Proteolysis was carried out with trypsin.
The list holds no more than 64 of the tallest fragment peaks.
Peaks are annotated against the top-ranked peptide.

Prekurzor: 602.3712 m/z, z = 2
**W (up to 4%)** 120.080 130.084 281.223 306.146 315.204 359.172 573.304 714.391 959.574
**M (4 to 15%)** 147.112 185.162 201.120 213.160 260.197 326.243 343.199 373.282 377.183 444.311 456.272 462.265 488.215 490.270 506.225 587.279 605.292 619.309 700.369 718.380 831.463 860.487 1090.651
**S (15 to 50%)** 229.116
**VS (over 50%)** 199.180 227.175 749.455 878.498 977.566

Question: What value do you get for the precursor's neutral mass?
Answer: It comes to 1202.728 Da, via (m/z − 1.00728) × 2.

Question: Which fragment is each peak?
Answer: y1 +K 147.112, y2 +L 260.197, y3 +I 373.282, y7 749.455, y8 +E 878.498, y9 +V 977.566, y10 +L 1090.651, b2 +LL 227.175, b3 +V 326.243, b8 831.463, y1-17 130.084, y8-18 860.487, a2 199.180, int LV 213.160, int FGT 306.146, int GTAI 343.199, int FGTA 377.183, imm(F) 120.080

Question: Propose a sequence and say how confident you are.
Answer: LLVEFGTAILK (99%)

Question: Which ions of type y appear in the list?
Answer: y1, y2, y3, y7, y8, y9 and y10.

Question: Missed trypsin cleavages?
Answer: No site was missed.